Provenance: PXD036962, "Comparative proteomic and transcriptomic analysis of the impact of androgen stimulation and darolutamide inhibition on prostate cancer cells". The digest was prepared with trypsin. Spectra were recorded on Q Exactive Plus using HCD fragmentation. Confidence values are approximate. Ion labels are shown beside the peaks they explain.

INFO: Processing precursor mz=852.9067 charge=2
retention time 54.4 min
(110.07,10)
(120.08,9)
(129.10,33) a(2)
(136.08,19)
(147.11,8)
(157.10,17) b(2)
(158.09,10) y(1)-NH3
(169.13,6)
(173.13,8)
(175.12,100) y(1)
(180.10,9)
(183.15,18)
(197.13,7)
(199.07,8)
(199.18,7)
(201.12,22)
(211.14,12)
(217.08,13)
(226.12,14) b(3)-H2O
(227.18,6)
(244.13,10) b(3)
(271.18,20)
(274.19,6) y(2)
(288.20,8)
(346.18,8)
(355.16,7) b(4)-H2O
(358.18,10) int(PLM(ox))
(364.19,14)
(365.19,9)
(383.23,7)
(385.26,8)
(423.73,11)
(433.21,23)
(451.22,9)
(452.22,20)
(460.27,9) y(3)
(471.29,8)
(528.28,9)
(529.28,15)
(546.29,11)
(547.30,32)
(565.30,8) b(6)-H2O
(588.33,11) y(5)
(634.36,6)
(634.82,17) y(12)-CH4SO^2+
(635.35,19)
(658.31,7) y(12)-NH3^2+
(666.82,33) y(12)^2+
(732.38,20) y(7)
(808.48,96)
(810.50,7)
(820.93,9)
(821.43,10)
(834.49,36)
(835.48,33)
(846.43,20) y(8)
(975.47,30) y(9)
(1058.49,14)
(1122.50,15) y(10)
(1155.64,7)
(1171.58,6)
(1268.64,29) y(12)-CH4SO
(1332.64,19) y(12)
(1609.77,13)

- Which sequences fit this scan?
  * GVSEPLM(ox)ENGSGAWVR [0.99]

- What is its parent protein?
  Lysosomal alpha-mannosidase (MAN2B1, O00754), residues 824 to 839.

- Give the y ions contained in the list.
  y1, y2, y3, y5, y7, y8, y9, y10 and y12.